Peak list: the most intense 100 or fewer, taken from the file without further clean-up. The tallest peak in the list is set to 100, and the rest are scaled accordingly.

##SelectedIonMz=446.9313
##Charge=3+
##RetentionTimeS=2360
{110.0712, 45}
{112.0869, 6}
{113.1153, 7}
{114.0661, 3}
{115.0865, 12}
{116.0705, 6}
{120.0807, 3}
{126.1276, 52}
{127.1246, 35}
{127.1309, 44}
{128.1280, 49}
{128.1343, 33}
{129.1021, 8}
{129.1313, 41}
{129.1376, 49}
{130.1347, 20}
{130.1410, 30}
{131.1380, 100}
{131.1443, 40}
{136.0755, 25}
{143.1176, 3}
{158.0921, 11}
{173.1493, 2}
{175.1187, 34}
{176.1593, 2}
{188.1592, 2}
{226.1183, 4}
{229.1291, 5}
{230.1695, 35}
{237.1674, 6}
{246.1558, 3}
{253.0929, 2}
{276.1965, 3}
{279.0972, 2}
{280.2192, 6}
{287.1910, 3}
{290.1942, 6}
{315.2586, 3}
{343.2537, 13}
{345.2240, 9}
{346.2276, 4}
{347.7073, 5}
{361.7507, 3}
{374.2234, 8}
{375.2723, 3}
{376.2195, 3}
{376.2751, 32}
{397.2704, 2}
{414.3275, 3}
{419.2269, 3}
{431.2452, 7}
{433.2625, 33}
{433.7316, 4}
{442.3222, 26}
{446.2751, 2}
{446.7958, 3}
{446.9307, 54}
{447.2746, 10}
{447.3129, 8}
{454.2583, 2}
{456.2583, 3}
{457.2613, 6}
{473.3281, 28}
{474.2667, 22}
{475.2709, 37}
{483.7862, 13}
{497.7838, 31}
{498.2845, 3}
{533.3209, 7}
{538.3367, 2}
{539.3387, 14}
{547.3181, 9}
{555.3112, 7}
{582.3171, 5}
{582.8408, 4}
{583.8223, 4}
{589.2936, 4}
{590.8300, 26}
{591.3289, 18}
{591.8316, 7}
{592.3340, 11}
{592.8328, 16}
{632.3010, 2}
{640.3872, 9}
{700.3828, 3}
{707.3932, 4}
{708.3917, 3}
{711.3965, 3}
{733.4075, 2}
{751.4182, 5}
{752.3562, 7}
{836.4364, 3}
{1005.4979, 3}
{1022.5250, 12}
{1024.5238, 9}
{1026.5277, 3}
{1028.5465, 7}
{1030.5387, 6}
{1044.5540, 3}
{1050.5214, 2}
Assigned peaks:
175.12: y1 +R
246.16: y2 +A
345.22: y3 +V
474.27: y4 +E
589.29: y5 +D
752.36: y6 +Y
433.26: b3++ +[+229.1629]-K[+229.1629]YD
497.78: b4++ +E
547.32: b5++ +V
582.84: b6++ +A
158.09: y1-NH3
229.13: y2-NH3
456.26: y4-H2O
446.93: prec+++
112.09: Imm-R-NH3
136.08: Imm-Y
230.17: intact tag
126.13: reporter
127.12: reporter
127.13: reporter
128.13: reporter
128.13: reporter
129.13: reporter
129.14: reporter
130.13: reporter
130.14: reporter
131.14: reporter
131.14: reporter
346.23: y3 isotope
498.28: b4++ isotope
Best hit: [+229.1629]-K[+229.1629]YDEVAR
ID confidence: secure, 99%
Lower-ranked matches: -
Mods: a TMT 6/10/11-plex tag on the N-terminus and a TMT 6/10/11-plex tag on K1
Precursor error: +0.9 ppm
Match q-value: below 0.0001
Residues the ladder does not order: none

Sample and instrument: The sample was sourced from Drosophila melanogaster. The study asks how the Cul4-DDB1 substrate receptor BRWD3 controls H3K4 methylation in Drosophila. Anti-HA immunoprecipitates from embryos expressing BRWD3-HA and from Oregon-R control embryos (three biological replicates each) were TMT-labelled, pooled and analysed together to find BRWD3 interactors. Conditions of this sample: material: embryos; time: 18-24 h after egg laying; extract: anti-HA immunoprecipitation; mixed conditions: BRWD3-HA IP and Oregon-R control IP, 3 replicates each. Digestion was done with trypsin. The fragmentation method was HCD, and the measurements were made on Orbitrap Fusion.